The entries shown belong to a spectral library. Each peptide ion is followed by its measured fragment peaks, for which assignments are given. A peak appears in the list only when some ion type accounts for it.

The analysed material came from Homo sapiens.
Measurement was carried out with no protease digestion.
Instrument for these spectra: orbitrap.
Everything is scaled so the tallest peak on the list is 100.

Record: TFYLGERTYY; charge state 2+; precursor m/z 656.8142
120.08 / 21.0 Imm-F
136.08 / 53.4 Imm-Y
182.08 / 3.4 y1
221.13 / 100.0 a2
249.12 / 33.9 b2
412.19 / 3.9 b3
585.27 / 4.1 y4-NH3
602.29 / 6.9 y4
788.36 / 65.4 y6
883.43 / 4.9 y7-H2O
901.44 / 62.0 y7
1064.50 / 70.1 y8
1211.57 / 3.3 y9
ID confidence: 99%

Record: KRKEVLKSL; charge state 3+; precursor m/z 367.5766
132.10 / 79.2 y1
219.13 / 35.6 y2
268.18 / 35.7 b2-NH3
285.20 / 28.8 b2
347.23 / 26.1 y3
441.80 / 28.9 b7^2+
525.31 / 25.3 b4-NH3
624.38 / 21.9 b5-NH3
641.41 / 34.6 b5
726.50 / 50.5 a6
737.47 / 32.2 b6-NH3
754.50 / 100.0 b6
ID confidence: 99%